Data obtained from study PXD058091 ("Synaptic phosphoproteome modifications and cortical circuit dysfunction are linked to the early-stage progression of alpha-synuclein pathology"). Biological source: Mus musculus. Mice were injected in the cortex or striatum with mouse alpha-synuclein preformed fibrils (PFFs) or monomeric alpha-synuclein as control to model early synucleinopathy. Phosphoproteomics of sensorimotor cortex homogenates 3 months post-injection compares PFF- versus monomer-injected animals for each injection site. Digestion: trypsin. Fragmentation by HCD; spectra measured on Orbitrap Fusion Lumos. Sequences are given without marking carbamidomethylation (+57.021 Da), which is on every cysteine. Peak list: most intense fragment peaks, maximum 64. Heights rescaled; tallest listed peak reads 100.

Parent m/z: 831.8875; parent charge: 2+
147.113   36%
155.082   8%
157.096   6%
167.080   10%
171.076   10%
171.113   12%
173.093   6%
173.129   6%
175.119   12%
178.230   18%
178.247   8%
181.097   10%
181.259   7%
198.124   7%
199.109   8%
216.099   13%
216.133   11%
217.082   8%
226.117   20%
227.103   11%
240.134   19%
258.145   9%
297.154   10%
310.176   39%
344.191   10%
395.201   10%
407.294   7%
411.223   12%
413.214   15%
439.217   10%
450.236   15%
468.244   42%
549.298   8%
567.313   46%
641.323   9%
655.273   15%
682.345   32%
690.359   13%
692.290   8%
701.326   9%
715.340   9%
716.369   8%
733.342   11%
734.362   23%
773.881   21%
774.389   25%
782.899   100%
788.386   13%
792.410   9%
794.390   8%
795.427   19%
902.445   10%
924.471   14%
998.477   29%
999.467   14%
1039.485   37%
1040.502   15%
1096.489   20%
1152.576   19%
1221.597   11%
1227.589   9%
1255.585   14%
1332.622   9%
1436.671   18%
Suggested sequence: KSQS[Phospho]IDEIDVGTYK (99%)
Modifications: phosphorylation on S4 | Molecular formula: C68H112N17O29P | Theoretical neutral mass: 1661.7549 Da | Error: +3.3 ppm | Organism: Mus musculus | Precursor neutral mass: 1661.760 Da | Residues the ladder does not order: K1-S2
Fragment ions: 782.90 (p-H3PO4(2+)); 567.31 (y5); 468.24 (y4); 310.18 (y2); 1039.49 (y9); 147.11 (y1); 682.35 (y6); 998.48 (b9-H3PO4); 240.13 (internal-VGT-H2O); 1152.58 (y10); 795.43 (y7); 1436.67 (y13-H3PO4); 450.24 (y4-H2O); 413.21 (b4-H3PO4); 924.47 (y8); 216.10 (internal-SQ); 411.22 (y3); 1221.60 (y11-H3PO4); 216.13 (b2); 344.19 (b3); 258.15 (internal-VGT); 641.32 (b6-H3PO4); 549.30 (y5-H2O); 199.11 (b2-NH3); 198.12 (b2-H2O); 157.10 (internal-VG)